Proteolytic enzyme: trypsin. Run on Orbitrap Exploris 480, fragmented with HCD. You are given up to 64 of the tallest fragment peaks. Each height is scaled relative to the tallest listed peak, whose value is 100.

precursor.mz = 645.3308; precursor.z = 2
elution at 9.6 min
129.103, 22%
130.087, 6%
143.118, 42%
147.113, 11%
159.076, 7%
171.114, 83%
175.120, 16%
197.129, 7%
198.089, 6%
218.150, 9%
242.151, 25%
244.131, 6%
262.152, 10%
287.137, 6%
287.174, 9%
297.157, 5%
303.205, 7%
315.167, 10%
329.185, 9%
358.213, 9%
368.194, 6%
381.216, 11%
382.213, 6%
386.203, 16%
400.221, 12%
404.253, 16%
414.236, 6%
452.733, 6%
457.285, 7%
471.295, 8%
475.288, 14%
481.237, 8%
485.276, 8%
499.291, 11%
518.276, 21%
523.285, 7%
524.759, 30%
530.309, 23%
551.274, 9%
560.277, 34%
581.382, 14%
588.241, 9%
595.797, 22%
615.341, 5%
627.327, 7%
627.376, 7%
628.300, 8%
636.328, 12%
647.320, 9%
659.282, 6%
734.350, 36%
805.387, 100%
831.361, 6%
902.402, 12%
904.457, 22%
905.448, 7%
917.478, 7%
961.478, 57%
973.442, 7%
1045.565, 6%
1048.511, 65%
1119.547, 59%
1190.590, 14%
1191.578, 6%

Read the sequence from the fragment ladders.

At charge 2+, a precursor m/z of 645.3308 gives a neutral mass of 1288.647 Da.

y-ion series, C-terminus onward, starting at 19.018 (water plus a proton):
y1 147.113: +128.095 = K
y2 218.150: +71.037 = A
y3 381.216: +163.066 = Y
y4 518.276: +137.060 = H
y5 647.320: +129.044 = E
y6 734.350: +87.030 = S
y7 805.387: +71.037 = A
y8 904.457: +99.070 = V
y9 961.478: +57.021 = G
y10 1048.511: +87.033 = S
y11 1119.547: +71.036 = A
y12 1190.590: +71.043 = A
Step from the last y ion to MH+: 99.06 = V

b ladder, read from the N-terminal end, beginning with a proton (1.007):
b2 171.114: +170.107 = a gap, perhaps A + V, or G + L/I
b3 242.151: +71.037 = A
b4 329.185: +87.034 = S
b5 386.203: +57.018 = G
b6 485.276: +99.073 = V

Result: VAASGVASEHYAK, 1288.641 Da (calculated).

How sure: 99%
Peak annotations:
147.113 y1
218.150 y2
381.216 y3
518.276 y4
647.320 y5
734.350 y6
805.387 y7
904.457 y8
452.733 y8 2+
961.478 y9
1048.511 y10
524.759 y10 2+
1119.547 y11
560.277 y11 2+
1190.590 y12
595.797 y12 2+
171.114 b2
242.151 b3
329.185 b4
386.203 b5
485.276 b6
129.103 y1-H2O
130.087 y1-NH3
551.274 y11-H2O 2+
368.194 b5-H2O
143.118 a2
358.213 a5
636.328 parent-H2O 2+
159.076 int(AS)
244.131 int(SGV)
287.137 int(AASG)
315.167 int(ASGV)